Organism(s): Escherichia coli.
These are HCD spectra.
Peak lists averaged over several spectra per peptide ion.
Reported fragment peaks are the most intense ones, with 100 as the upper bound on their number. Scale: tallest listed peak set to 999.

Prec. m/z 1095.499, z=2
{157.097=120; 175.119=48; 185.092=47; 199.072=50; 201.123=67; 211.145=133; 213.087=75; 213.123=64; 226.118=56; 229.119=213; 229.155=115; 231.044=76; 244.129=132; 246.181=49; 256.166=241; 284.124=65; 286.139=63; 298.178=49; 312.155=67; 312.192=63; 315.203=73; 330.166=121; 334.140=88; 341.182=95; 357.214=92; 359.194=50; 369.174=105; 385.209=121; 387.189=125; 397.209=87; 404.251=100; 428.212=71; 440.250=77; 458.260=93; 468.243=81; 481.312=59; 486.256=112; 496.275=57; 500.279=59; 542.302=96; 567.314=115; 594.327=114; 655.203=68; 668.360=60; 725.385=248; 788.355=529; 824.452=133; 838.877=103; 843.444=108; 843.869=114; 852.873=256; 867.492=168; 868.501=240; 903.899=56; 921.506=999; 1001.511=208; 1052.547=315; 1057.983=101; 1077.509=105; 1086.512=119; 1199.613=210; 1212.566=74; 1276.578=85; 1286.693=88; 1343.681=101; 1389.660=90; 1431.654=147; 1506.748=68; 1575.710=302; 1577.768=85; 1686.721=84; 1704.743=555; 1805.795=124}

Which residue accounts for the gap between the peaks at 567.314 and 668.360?
The gap is 101.046, which matches threonine (T), residue mass 101.048.

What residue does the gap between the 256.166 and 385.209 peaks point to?
The spacing comes out at 129.043. That corresponds to glutamate (E), residue mass 129.043.

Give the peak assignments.
y2 +VK (246.18), y4 +GT (404.25), y5 +Y (567.31), y6 +T (668.36), y7 +G (725.39), y8 +V (824.45), y9 +P (921.51), y10 +M (1052.55), y11 +F (1199.61), y13 +PC(gsh) (1704.74), y13(2+) (852.87), y14 +T (1805.80), b2 +GV (157.10), b3 +V (256.17), b4 +E (385.21), b5 +T (486.26), y2-17 (229.16), y13-18 (1686.72), y13-18(2+) (843.87), y17-18(2+) (1057.98), b5-18 (468.24), a4 (357.21), a5 (458.26), internal-TV (201.12), internal-VE (229.12), internal-VET-18 (312.16), internal-VET (330.17)

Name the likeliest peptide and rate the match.
GVVETPC(gsh)FMPVGTYGTVK
Confidence: near certain

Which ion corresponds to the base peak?
The ion y9 accounts for m/z 921.506: the last 9 residues (PVGTYGTVK), charge 1+.

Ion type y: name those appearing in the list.
y2, y4, y5, y6, y7, y8, y9, y10, y11, y13 and y14.